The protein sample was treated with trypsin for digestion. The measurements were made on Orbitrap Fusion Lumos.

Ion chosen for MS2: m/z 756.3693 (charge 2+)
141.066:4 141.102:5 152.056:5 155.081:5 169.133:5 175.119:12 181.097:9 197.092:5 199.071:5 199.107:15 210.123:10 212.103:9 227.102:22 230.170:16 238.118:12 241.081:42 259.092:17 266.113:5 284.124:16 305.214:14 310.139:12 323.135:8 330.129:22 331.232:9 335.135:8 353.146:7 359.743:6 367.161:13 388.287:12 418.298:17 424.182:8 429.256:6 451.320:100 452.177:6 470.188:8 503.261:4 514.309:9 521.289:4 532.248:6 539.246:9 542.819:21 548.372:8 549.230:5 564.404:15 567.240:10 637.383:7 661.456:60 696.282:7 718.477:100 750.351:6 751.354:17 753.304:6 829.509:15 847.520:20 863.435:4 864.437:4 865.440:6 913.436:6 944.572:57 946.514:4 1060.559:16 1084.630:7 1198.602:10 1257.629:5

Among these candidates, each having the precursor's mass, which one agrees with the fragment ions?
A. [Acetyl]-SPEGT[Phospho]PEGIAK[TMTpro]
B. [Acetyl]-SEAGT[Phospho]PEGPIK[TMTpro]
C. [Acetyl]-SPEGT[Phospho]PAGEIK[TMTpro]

Which one? B, [Acetyl]-SEAGT[Phospho]PEGPIK[TMTpro]. Matching the b and y ions to the spectrum gives 2 for A, 8 for B and 3 for C.

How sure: 99%
Assigned peaks: {"int. GP": 155.08, "int. PE-CO": 199.11, "int. PE": 227.10, "b2-H2O": 241.08, "b2": 259.09, "int. PEG-H2O": 266.11, "int. PEG": 284.12, "whole tag": 305.21, "b3": 330.13, "y1": 451.32, "b5-H3PO4": 470.19, "y7-H3PO4(2+)": 514.31, "y8-H3PO4(2+)": 542.82, "y2": 564.40, "b6-H3PO4": 567.24, "y3": 661.46, "b7-H3PO4": 696.28, "y4": 718.48, "b8-H3PO4": 753.30, "y5-H2O": 829.51, "y5": 847.52, "y6": 944.57, "y8-H3PO4": 1084.63}